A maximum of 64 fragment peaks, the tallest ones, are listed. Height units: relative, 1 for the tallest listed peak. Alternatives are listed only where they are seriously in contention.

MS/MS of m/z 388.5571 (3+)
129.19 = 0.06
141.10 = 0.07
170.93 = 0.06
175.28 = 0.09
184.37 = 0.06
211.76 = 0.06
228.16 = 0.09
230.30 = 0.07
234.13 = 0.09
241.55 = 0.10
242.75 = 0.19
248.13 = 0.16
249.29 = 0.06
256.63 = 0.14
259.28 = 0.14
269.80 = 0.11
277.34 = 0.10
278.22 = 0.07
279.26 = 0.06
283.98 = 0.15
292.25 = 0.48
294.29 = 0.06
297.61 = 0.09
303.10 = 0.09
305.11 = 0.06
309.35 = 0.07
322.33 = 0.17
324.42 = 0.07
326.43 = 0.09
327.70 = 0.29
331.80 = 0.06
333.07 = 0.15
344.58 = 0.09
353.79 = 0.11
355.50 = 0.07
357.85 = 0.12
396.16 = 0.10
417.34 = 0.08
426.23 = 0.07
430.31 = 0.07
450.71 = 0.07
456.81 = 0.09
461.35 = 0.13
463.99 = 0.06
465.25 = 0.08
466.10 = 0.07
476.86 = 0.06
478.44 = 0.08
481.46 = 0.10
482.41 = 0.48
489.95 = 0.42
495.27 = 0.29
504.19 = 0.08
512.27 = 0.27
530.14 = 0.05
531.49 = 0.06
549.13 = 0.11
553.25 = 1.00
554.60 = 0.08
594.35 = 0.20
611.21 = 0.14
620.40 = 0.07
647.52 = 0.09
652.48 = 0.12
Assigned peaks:
  175.28 y1
  322.33 y2
  482.41 y3
  553.25 y4
  277.34 y4²⁺
  652.48 y5
  489.95 y8²⁺
  512.27 b4
  256.63 b4²⁺
  465.25 y3-NH3
Possible sequences:
1. (cam)-KRAVVAC(cam)FR: 80%
2. K(cam)RAVVAC(cam)FR: 5%
Localization is not certain.

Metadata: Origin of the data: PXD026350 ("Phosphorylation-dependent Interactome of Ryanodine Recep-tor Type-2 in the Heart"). Material from Mus musculus was analysed. Conditions of this sample: material: heart ventricle lysate. Protein cleavage by trypsin. Setup: LTQ Orbitrap Discovery, CID. Fragment m/z values are accurate only to about 0.5.